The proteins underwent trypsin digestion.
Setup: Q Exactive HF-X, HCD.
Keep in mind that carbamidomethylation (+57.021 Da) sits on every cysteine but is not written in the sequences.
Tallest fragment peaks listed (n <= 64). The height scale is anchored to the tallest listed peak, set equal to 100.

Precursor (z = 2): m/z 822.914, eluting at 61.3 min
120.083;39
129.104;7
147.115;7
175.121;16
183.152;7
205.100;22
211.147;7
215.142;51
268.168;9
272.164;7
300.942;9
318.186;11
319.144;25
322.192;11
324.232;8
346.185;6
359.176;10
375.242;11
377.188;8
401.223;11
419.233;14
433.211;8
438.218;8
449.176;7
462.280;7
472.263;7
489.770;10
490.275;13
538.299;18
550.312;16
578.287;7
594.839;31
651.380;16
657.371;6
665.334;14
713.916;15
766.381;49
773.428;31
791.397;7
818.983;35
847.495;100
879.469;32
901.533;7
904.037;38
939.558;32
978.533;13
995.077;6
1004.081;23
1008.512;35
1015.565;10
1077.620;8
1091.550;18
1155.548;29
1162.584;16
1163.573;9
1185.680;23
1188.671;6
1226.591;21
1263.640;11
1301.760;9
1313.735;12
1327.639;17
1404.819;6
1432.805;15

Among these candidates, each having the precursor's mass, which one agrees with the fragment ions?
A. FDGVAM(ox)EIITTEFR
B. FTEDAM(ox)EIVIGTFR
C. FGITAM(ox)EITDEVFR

It is C, FGITAM(ox)EITDEVFR. Counting the matched b and y ions gives 4 for A, 2 for B and 13 for C.

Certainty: 0.99
Fragment matches:
m/z 766.381: y6
m/z 120.083: F immonium
m/z 1008.512: y8
m/z 879.469: y7
m/z 1155.548: y9
m/z 205.100: b2
m/z 1226.591: y10
m/z 1091.550: y9-CH4SO
m/z 1327.639: y11
m/z 1162.584: y10-CH4SO
m/z 550.312: y4
m/z 175.121: y1
m/z 665.334: y5
m/z 419.233: b4
m/z 490.275: b5
m/z 318.186: b3
m/z 1263.640: y11-CH4SO
m/z 322.192: y2
m/z 401.223: b4-H2O
m/z 462.280: a5
m/z 272.164: int GIT
m/z 472.263: b5-H2O
m/z 449.176: int TAM(ox)E